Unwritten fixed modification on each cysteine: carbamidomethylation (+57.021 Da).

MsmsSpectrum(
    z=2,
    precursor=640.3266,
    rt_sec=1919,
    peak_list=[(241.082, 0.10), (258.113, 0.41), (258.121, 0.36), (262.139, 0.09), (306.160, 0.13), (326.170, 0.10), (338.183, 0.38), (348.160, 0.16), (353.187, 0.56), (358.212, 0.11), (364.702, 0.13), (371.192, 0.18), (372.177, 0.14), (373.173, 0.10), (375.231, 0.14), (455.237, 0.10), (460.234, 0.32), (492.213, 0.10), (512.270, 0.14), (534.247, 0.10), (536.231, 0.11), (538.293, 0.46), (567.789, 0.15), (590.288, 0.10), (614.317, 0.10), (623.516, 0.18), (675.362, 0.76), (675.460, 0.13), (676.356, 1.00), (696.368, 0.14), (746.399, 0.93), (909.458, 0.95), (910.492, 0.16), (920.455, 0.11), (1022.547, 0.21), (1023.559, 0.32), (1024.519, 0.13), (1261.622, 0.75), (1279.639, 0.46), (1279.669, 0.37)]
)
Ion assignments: 909.458: y7, 746.399: y6, 675.362: y5, 353.187: b3-H2O, 1279.639: parent, 538.293: y4, 258.113: b2, 338.183: y5++, 1022.547: y8, 371.192: b3, 375.231: y3, 364.702: y6-H2O++, 358.212: y3-NH3, 241.082: b2-NH3, 534.247: b4, 455.237: y7++
Best hit: EQLYAHYLSR (99%)
Mods: none | Molecular formula: C58H86N16O17 | Calculated monoisotopic mass: 1278.6357 Da | Precursor mass error: +2.3 ppm | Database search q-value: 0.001

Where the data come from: Protease: trypsin. Spectrometer: timsTOF Pro.